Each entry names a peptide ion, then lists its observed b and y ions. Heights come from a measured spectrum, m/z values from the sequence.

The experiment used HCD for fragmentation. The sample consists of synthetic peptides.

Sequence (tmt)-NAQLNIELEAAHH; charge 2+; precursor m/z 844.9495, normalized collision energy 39
- 156.077 | 100 [y1]
- 293.136 | 14 [y2]
- 344.213 | 26 [b1]
- 364.173 | 6 [y3]
- 415.250 | 30 [b2]
- 435.210 | 7 [y4]
- 460.235 | 5 [y8^2]
- 543.309 | 66 [b3]
- 656.393 | 38 [b4]
- 770.436 | 82 [b5]
- 883.520 | 29 [b6]
- 1012.562 | 57 [b7]
- 1125.646 | 17 [b8]
- 1254.689 | 22 [b9]
- 1325.726 | 15 [b10]
- 1396.763 | 9 [b11]

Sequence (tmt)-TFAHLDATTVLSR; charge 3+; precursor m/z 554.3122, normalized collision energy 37
- 175.119 | 30 [y1]
- 262.151 | 2 [y2]
- 331.218 | 5 [b1]
- 343.695 | 50 [b4^2]
- 375.235 | 4 [y3]
- 400.237 | 4 [b5^2]
- 457.750 | 48 [b6^2]
- 474.303 | 7 [y4]
- 478.286 | 14 [b2]
- 493.269 | 8 [b7^2]
- 549.323 | 100 [b3]
- 556.807 | 3 [y10^2]
- 575.351 | 14 [y5]
- 676.399 | 16 [y6]
- 686.382 | 23 [b4]
- 747.436 | 29 [y7]
- 862.463 | 43 [y8]
- 975.547 | 14 [y9]
- 985.530 | 2 [b7]

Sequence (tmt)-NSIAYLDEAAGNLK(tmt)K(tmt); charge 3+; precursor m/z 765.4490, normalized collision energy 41
- 344.213 | 37 [b1]
- 367.270 | 4 [y2^2]
- 376.276 | 47 [y1]
- 423.812 | 5 [y3^2]
- 431.245 | 74 [b2]
- 480.834 | 6 [y4^2]
- 509.345 | 16 [y5^2]
- 544.329 | 56 [b3]
- 544.863 | 12 [y6^2]
- 580.382 | 12 [y7^2]
- 615.366 | 100 [b4]
- 644.903 | 18 [y8^2]
- 702.417 | 8 [y9^2]
- 733.534 | 19 [y2]
- 758.959 | 6 [y10^2]
- 778.430 | 61 [b5]
- 840.490 | 6 [y11^2]
- 846.618 | 9 [y3]
- 876.009 | 7 [y12^2]
- 891.514 | 17 [b6]
- 932.551 | 6 [y13^2]
- 960.036 | 2 [b14^2]
- 960.661 | 4 [y4]
- 976.067 | 2 [y14^2]
- 1006.541 | 38 [b7]
- 1017.682 | 19 [y5]
- 1088.719 | 16 [y6]
- 1135.583 | 12 [b8]
- 1159.756 | 9 [y7]
- 1206.620 | 7 [b9]
- 1277.657 | 4 [b10]
- 1288.799 | 6 [y8]
- 1334.679 | 3 [b11]
- 1403.826 | 8 [y9]
- 1448.722 | 3 [b12]
- 1516.910 | 4 [y10]
- 1561.806 | 2 [b13]

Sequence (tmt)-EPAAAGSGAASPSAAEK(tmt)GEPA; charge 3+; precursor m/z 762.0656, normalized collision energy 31
- 187.108 | 100 [y2]
- 359.213 | 15 [b1]
- 527.303 | 12 [b3]
- 593.319 | 27 [y10^2]
- 598.340 | 30 [b4]
- 636.835 | 3 [y11^2]
- 669.377 | 28 [b5]
- 726.398 | 19 [b6]
- 813.430 | 16 [b7]
- 859.472 | 12 [y6]
- 870.452 | 22 [b8]
- 930.509 | 19 [y7]
- 941.489 | 28 [b9]
- 956.512 | 18 [b17^2]
- 985.023 | 9 [b18^2]
- 1001.547 | 10 [y8]
- 1012.526 | 30 [b10]
- 1049.544 | 87 [b19^2]
- 1088.578 | 9 [y9]
- 1099.558 | 36 [b11]
- 1185.631 | 49 [y10]
- 1272.663 | 10 [y11]
- 1343.700 | 3 [y12]

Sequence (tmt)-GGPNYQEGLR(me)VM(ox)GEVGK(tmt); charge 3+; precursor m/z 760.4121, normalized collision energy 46
- 287.192 | 55 [b1]
- 344.213 | 72 [b2]
- 376.276 | 38 [y1]
- 433.297 | 70 [y2]
- 441.266 | 6 [b3]
- 532.366 | 34 [y3]
- 555.309 | 100 [b4]
- 661.408 | 9 [y4]
- 846.431 | 27 [b6]
- 975.473 | 19 [b7]
- 1032.495 | 29 [b8]
- 1145.579 | 14 [b9]
- 1903.953 | 4 [b16]

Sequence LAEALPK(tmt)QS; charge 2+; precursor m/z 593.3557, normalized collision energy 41
- 185.128 | 35 [b2]
- 314.171 | 22 [b3]
- 344.713 | 2 [y4^2]
- 385.208 | 8 [b4]
- 591.366 | 14 [y3]
- 688.419 | 100 [y4]
- 801.503 | 8 [y5]
- 872.540 | 4 [y6]
- 1001.583 | 2 [y7]

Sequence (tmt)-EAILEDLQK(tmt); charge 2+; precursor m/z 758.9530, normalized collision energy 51
- 359.213 | 100 [b1]
- 376.276 | 14 [y1]
- 430.250 | 85 [b2]
- 431.248 | 7 [y5^2]
- 504.334 | 5 [y2]
- 543.334 | 28 [b3]
- 544.332 | 3 [y7^2]
- 617.418 | 4 [y3]
- 656.418 | 7 [b4]
- 732.445 | 1 [y4]
- 785.461 | 4 [b5]
- 900.488 | 7 [b6]

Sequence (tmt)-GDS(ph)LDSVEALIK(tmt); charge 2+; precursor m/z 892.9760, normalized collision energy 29
- 376.276 | 100 [y1]
- 402.219 | 45 [b2]
- 489.360 | 37 [y2]
- 569.217 | 13 [b3]
- 602.444 | 18 [y3]
- 673.481 | 31 [y4]
- 797.328 | 29 [b5]
- 802.524 | 23 [y5]
- 901.592 | 11 [y6]
- 988.624 | 52 [y7]
- 1103.651 | 10 [y8]
- 1216.735 | 22 [y9]
- 1296.592 | 11 [b10]
- 1383.733 | 11 [y10]
- 1409.676 | 11 [b11]

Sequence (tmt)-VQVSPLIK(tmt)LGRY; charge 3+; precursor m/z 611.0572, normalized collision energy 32
- 182.081 | 4 [y1]
- 329.239 | 47 [b1]
- 338.182 | 2 [y2]
- 395.204 | 8 [y3]
- 433.276 | 5 [y5^2]
- 457.297 | 33 [b2]
- 489.819 | 9 [y6^2]
- 508.288 | 16 [y4]
- 556.366 | 82 [b3]
- 594.887 | 46 [y8^2]
- 638.403 | 38 [y9^2]
- 643.398 | 52 [b4]
- 662.442 | 82 [b8^2]
- 687.937 | 24 [y10^2]
- 718.984 | 24 [b9^2]
- 747.495 | 25 [b10^2]
- 751.966 | 100 [y11^2]
- 853.534 | 24 [b6]
- 865.546 | 13 [y5]
- 978.630 | 10 [y6]
- 1091.714 | 3 [y7]
- 1188.767 | 20 [y8]
- 1275.799 | 14 [y9]
- 1374.867 | 7 [y10]